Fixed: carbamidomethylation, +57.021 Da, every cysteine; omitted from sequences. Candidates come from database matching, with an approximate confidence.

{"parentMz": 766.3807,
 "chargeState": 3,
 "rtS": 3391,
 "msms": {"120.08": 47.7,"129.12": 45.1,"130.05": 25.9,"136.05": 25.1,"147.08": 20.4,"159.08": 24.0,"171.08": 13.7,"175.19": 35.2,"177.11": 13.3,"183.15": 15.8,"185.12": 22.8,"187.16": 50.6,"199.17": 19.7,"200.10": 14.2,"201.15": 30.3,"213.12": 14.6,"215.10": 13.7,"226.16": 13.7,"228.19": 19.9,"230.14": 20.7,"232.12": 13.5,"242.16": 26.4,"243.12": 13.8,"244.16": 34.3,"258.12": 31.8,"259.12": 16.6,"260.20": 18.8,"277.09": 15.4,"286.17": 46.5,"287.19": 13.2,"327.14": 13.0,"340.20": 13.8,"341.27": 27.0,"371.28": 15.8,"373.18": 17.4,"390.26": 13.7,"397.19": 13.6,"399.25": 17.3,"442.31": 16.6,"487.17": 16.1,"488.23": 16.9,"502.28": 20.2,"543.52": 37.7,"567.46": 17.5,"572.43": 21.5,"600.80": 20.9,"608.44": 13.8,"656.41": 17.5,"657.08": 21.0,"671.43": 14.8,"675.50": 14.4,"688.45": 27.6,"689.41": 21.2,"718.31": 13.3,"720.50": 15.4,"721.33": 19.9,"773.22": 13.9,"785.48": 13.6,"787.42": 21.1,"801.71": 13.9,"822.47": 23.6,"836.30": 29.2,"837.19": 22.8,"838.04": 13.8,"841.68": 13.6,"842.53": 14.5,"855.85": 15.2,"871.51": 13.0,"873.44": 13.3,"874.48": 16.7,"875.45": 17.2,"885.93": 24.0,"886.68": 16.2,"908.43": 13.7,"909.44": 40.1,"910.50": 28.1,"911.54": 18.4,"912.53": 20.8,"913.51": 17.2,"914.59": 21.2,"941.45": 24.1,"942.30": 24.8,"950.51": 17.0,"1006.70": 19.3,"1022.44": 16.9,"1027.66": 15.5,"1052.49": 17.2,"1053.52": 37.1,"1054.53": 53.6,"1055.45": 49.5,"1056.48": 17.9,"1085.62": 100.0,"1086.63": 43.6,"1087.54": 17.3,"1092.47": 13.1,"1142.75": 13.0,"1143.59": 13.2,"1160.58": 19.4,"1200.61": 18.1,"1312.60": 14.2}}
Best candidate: GEVLQVVDQEDPNWWQAKR (confidence 99%)
PTMs: none | Explained intensity: 26% | Bond coverage: 10 of 18 | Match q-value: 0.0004 | Observed mass: 2296.120 Da
Peak labels: 175.19 (y1) | 502.28 (y4) | 688.45 (y5) | 874.48 (y6) | 1085.62 (y8) | 543.52 (y8++) | 1200.61 (y9) | 600.80 (y9++) | 885.93 (y14++) | 1006.70 (y16++) | 187.16 (b2) | 286.17 (b3) | 399.25 (b4) | 608.44 (b6-H2O) | 822.47 (b8-H2O) | 258.12 (a3) | 371.28 (a4) | 671.43 (y5-NH3 or y16+++) | 1086.63 (y8 iso1)

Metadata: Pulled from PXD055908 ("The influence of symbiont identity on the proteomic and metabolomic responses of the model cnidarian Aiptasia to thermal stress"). The sample analysed here came from Exaiptasia diaphana. The sample: material: host tissue fraction (symbionts removed). Proteins were digested with trypsin. Tandem mass spectra were obtained on Orbitrap Fusion Lumos by means of HCD fragmentation. Fragment m/z values are accurate only to about 0.5.